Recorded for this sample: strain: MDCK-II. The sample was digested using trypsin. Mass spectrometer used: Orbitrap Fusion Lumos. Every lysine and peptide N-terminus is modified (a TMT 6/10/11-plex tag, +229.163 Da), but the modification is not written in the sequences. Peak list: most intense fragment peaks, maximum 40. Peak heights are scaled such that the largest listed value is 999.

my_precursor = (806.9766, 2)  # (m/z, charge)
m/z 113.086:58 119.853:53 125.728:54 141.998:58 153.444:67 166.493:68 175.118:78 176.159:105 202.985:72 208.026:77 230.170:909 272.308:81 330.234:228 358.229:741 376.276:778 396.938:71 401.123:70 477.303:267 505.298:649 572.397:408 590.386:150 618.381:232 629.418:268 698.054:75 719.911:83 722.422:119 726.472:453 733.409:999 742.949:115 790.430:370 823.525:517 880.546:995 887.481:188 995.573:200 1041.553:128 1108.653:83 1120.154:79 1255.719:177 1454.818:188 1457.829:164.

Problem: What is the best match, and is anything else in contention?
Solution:
  QFIDGPPGPVK (prob. 0.99)

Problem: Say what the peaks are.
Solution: 376.276 y1 | 572.397 y3 | 629.418 y4 | 726.472 y5 | 823.525 y6 | 880.546 y7 | 995.573 y8 | 1108.653 y9 | 1255.719 y10 | 358.229 b1 | 505.298 b2 | 618.381 b3 | 733.409 b4 | 790.430 b5 | 887.481 b6 | 1041.553 b8 | 330.234 a1 | 477.303 a2 | 590.386 a3 | 230.170 cleaved tag

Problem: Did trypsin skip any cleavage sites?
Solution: Missed cleavages: none.

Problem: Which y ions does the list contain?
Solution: y1, y3, y4, y5, y6, y7, y8, y9 and y10.

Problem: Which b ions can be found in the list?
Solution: b1, b2, b3, b4, b5, b6 and b8.

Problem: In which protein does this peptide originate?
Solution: Rac GTPase-activating protein 1 (A0A8C0TM32), residues 287 to 297 (not unique: other genes encoding it, 2).